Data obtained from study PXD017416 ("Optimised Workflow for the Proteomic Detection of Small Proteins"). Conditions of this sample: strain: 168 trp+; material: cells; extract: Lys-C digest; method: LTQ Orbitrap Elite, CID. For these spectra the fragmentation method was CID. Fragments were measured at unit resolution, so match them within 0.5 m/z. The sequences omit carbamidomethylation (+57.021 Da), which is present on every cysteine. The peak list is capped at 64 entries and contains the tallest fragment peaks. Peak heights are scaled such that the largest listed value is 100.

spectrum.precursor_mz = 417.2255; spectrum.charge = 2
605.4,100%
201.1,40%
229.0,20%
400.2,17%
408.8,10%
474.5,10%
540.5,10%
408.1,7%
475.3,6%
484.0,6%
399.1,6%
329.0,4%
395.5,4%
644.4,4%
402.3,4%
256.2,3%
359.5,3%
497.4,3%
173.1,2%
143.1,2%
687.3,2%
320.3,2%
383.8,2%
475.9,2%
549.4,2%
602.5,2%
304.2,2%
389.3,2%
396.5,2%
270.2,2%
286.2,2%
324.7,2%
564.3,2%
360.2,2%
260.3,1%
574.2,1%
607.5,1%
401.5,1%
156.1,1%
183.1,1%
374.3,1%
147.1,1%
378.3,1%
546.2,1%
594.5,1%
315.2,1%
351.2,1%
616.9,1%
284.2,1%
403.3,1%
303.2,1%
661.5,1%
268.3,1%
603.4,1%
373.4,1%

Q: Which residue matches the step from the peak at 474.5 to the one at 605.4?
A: A residue mass of 131.0, that of methionine (M), matches the observed gap of 130.9.

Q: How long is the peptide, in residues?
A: Number of residues: 7.

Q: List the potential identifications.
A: DIMDVIK - 0.98

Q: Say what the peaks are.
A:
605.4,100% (y5)
201.1,40% (a2)
229.0,20% (b2)
400.2,17% (unassigned)
408.8,10% (unassigned)
474.5,10% (y4)
540.5,10% (unassigned)
408.1,7% (unassigned)
475.3,6% (unassigned)
484.0,6% (unassigned)
399.1,6% (unassigned)
329.0,4% (unassigned)
395.5,4% (unassigned)
644.4,4% (unassigned)
402.3,4% (unassigned)
256.2,3% (unassigned)
359.5,3% (y3)
497.4,3% (unassigned)
173.1,2% (unassigned)
143.1,2% (unassigned)
687.3,2% (b6)
320.3,2% (unassigned)
383.8,2% (unassigned)
475.9,2% (unassigned)
549.4,2% (unassigned)
602.5,2% (unassigned)
304.2,2% (unassigned)
389.3,2% (unassigned)
396.5,2% (unassigned)
270.2,2% (unassigned)
286.2,2% (unassigned)
324.7,2% (unassigned)
564.3,2% (unassigned)
360.2,2% (unassigned)
260.3,1% (unassigned)
574.2,1% (unassigned)
607.5,1% (unassigned)
401.5,1% (unassigned)
156.1,1% (unassigned)
183.1,1% (unassigned)
374.3,1% (unassigned)
147.1,1% (unassigned)
378.3,1% (unassigned)
546.2,1% (unassigned)
594.5,1% (unassigned)
315.2,1% (unassigned)
351.2,1% (unassigned)
616.9,1% (unassigned)
284.2,1% (unassigned)
403.3,1% (unassigned)
303.2,1% (unassigned)
661.5,1% (unassigned)
268.3,1% (unassigned)
603.4,1% (unassigned)
373.4,1% (unassigned)

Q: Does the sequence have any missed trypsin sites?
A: There are none.

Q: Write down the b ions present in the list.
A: b2 and b6.

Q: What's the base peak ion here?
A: Assignment for m/z 605.4: y5, i.e. the last 5 residues (MDVIK), charge 1+.

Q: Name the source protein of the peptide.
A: UDP-N-acetylenolpyruvoylglucosamine reductase (murB, P18579), residues 48 to 54.